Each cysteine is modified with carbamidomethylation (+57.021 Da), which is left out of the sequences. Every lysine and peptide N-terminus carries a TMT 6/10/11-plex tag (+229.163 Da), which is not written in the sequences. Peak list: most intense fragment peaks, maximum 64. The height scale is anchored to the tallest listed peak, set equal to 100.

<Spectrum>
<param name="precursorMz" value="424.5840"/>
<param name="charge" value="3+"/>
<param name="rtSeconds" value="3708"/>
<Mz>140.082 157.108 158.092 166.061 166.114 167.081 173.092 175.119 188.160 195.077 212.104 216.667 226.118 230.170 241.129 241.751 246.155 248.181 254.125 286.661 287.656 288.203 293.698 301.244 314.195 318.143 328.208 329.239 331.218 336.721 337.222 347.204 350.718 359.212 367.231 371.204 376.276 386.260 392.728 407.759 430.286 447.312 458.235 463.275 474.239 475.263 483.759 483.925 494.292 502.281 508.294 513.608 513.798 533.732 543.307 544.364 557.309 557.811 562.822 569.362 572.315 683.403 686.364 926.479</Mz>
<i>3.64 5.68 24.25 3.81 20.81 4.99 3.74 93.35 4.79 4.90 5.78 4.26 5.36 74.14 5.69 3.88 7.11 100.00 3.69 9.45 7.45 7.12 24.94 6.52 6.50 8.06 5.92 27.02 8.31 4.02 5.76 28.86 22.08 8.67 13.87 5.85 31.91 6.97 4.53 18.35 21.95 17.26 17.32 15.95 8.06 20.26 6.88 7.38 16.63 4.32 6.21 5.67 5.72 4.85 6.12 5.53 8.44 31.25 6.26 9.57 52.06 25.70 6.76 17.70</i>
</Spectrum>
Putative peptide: VTRNPQTAR
Match probability: 0.99
Chemical formula: C50[13C]4H95N18[15N]O16
Calculated mass: 1270.7309 Da
Bond coverage: 8 of 8
Source protein: Pyruvate kinase PKM (PKM, P14618)
Protein positions: 453-461
Species: Homo sapiens
Observed mass: 1270.730 Da
Peptide ends: one end was not made by the enzyme
Fragment matches: 157.108 -> y1-H2O; 158.092 -> y1-NH3; 173.092 -> internal-TA; 175.119 -> y1; 212.104 -> internal-NP; 226.118 -> internal-PQ; 230.170 -> tag ion; 246.155 -> y2; 286.661 -> y5++; 293.698 -> b3++; 301.244 -> a1; 329.239 -> b1; 347.204 -> y3; 350.718 -> b4++; 430.286 -> b2; 458.235 -> y4-NH3; 463.275 -> b6++; 475.263 -> y4; 513.798 -> b7++; 569.362 -> b3-NH3; 572.315 -> y5; 683.403 -> b4-NH3; 686.364 -> y6; 926.479 -> y8-NH3

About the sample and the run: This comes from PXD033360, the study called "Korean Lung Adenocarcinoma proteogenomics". Sample species: Homo sapiens. Recorded for this sample: material: lung tissue; clinical group: never-smoker lung adenocarcinoma without EGFR or ALK alteration; extract: tryptic peptides, high-pH reversed-phase fraction, global proteome; fraction: 16. Cleavage enzyme: trypsin. Note that the data were acquired on Q Exactive with HCD fragmentation.